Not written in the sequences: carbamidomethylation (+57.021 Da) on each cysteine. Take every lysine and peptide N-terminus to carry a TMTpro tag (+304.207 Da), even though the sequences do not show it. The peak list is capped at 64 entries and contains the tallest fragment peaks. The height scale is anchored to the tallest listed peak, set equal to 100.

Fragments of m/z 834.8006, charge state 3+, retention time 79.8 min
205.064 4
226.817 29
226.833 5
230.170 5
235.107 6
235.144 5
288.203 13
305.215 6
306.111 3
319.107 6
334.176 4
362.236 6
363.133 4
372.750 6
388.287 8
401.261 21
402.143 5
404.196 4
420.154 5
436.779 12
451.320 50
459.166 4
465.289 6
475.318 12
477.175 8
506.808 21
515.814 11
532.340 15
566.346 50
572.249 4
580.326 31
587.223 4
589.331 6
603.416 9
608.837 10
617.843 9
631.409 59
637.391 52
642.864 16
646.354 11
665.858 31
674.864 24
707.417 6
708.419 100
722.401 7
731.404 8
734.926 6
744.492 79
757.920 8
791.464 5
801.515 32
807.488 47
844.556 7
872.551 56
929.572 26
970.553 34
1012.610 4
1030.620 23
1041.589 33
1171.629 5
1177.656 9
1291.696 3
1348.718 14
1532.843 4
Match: GLGVLGAGTM(+15.99)GGGIAYVAADK, firm, 99%
PTMs: oxidation on M10
Calculated monoisotopic mass: 2501.3809 Da
Precursor error: -0.4 ppm
Bonds covered: 18 of 20
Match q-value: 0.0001
Source protein: enoyl-CoA hydratase (Bd1836, Q6MM12)
Organism: Bdellovibrio bacteriovorus
Residues the ladder does not order: none
Matched peaks: 708.419 is y4, 744.492 is b5, 631.409 is b4, 872.551 is b7, 451.320 is y1, 566.346 is y2, 807.488 is y5, 970.553 is y6, 1041.589 is y7, 801.515 is b6, 929.572 is b8, 1030.620 is b9, 532.340 is b3, 1348.718 is b13, 475.318 is b2, 1177.656 is b10, 603.416 is a4, 844.556 is a7, 305.215 is whole tag, 319.107 is internal-M(+15.99)GGG, 362.236 is b1, 235.107 is internal-AY, 334.176 is internal-AYV, 1012.610 is b9-18, 1532.843 is b15, 205.064 is internal-M(+15.99)G, 363.133 is internal-GTM(+15.99)G, 306.111 is internal-GTM(+15.99), 1291.696 is b12

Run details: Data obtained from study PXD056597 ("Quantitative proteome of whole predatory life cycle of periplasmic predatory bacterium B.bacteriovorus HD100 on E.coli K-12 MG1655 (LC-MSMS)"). The sample was sourced from Bdellovibrio bacteriovorus HD100. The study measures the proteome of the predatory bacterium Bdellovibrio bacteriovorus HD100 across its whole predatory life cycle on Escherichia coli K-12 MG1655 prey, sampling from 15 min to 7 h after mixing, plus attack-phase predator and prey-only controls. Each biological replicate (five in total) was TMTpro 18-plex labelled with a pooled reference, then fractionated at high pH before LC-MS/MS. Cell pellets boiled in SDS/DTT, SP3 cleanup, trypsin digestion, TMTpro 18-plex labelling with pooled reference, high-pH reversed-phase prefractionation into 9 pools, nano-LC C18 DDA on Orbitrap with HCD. Experimental condition: strain: HD100 and K-12 MG1655; material: cell pellet; genotype: wild type; medium: Ca/HEPES buffer. Digest: trypsin. Tandem mass spectra were obtained on Orbitrap Fusion Lumos.